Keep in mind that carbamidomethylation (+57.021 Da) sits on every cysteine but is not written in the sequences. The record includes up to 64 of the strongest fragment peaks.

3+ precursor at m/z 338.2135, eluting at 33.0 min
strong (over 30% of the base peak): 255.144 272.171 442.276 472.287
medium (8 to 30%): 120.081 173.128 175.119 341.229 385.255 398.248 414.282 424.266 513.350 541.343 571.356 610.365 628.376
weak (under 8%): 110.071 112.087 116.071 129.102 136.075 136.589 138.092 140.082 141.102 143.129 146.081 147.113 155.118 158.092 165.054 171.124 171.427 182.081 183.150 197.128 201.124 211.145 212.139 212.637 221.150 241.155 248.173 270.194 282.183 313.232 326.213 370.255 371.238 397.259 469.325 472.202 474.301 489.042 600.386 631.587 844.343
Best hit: RVTIASLPR, 98%
Elemental formula: C44H81N15O12 | Backbone bonds with an ion: 4 of 8 | Protein: Inositol 1,4,5-triphosphate receptor associated 2 (IRAG2, Q12912) | Location: 373-381 | Taxon: Homo sapiens
Identified fragments:
472.287: y4
272.171: y2
255.144: y2-NH3
173.128: int(VT-CO)
175.119: y1
385.255: y3
513.350: a5
541.343: b5
610.365: b6-H2O
628.376: b6
120.081: b2-NH3^2+
112.087: imm(R-NH3)
201.124: int(VT)
158.092: y1-NH3
136.589: y2^2+
371.238: b7^2+
183.150: int(LP-CO)
600.386: a6
211.145: int(LP)

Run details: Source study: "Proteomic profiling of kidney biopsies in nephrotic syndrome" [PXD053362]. Material from Homo sapiens was analysed. Sample conditions: material: laser-microdissected kidney biopsy tissue (FFPE); clinical group: idiopathic nephrotic syndrome. Cleaved with trypsin. Note that the data were acquired on Orbitrap Exploris 480 with HCD fragmentation.